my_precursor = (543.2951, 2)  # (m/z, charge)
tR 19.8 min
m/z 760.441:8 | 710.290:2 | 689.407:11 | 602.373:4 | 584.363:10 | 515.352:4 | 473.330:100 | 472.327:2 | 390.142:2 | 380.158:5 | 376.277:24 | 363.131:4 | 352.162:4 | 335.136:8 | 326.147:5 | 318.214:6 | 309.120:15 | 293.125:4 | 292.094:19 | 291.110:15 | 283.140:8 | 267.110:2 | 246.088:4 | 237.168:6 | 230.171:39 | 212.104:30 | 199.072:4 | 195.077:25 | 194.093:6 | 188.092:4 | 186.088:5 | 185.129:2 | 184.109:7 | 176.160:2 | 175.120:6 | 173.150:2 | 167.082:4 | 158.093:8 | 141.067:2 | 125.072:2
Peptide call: NPNASEPK(+229.16)
ID confidence: confident
Other possibilities: nothing close
Mods: a TMT 6/10/11-plex tag on K8 | Precursor mass error: +3.7 ppm | Backbone bonds with an ion: 6 of 7 | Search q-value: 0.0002 | Protein match: Sodium/potassium-transporting ATPase subunit alpha-1 (Atp1a1, Q8VDN2) | Location: 495-502 | Residues whose order the peaks leave open: N1-P2
Assignments:
  158.093 internal NA-CO
  184.109 a2
  186.088 internal NA
  194.093 b2-H2O
  195.077 b2-NH3
  212.104 b2
  230.171 intact tag
  283.140 internal PNA
  309.120 b3-NH3
  326.147 b3
  376.277 y1
  380.158 b4-NH3
  473.330 y2
  584.363 y3-H2O
  602.373 y3
  689.407 y4
  760.441 y5

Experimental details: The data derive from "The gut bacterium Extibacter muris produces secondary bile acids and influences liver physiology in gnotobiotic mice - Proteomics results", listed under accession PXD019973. Sample species: Mus musculus. Conditions of this sample: material: liver. Proteins were proteolysed with trypsin. The instrument used was Q Exactive HF.